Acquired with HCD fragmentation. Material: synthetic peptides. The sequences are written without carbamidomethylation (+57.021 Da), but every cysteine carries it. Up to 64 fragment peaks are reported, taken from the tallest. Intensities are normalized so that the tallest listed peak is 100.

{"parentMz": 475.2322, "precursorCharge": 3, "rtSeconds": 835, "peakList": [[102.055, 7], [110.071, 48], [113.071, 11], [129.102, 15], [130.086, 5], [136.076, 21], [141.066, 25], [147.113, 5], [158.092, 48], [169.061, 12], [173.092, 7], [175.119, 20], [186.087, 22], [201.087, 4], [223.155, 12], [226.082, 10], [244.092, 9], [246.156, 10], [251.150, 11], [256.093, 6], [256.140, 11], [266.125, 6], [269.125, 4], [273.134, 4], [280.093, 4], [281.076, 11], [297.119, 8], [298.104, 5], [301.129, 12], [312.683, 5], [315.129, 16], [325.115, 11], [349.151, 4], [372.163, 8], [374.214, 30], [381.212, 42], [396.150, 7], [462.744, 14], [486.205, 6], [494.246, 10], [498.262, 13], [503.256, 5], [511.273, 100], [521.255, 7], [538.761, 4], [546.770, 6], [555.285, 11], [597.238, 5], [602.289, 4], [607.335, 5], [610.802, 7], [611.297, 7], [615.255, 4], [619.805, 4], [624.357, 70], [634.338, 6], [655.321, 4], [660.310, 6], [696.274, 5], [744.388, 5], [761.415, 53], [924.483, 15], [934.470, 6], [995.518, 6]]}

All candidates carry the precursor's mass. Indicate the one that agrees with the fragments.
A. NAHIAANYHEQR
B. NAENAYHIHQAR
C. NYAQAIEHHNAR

Best fit: B
Matched fragment ions of the b and y series: 4 for A, 18 for B and 4 for C.

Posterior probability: 0.99
Identified fragments:
m/z 102.06: imm(E)
m/z 110.07: imm(H)
m/z 136.08: imm(Y)
m/z 158.09: a2
m/z 169.06: b2-NH3
m/z 173.09: int(AE-CO)
m/z 175.12: y1
m/z 186.09: b2
m/z 201.09: int(AE)
m/z 223.16: int(HI-CO)
m/z 226.08: int(EN-H2O)
m/z 244.09: int(EN)
m/z 246.16: y2
m/z 251.15: int(HI)
m/z 256.14: y4^2+
m/z 266.13: int(HQ)
m/z 273.13: int(YH-CO)
m/z 297.12: b3-H2O
m/z 298.10: b3-NH3
m/z 301.13: int(YH)
m/z 312.68: y5^2+
m/z 315.13: b3
m/z 349.15: int(NAY)
m/z 374.21: y3
m/z 381.21: y6^2+
m/z 462.74: y7^2+
m/z 486.21: int(NAYH)
m/z 494.25: y4-NH3
m/z 498.26: y8^2+
m/z 511.27: y4
m/z 546.77: y9-NH3^2+
m/z 555.29: y9^2+
m/z 607.34: y5-NH3
m/z 610.80: y10-H2O^2+
m/z 611.30: y10-NH3^2+
m/z 619.81: y10^2+
m/z 624.36: y5
m/z 655.32: y11^2+
m/z 744.39: y6-NH3
m/z 761.42: y6
m/z 924.48: y7
m/z 995.52: y8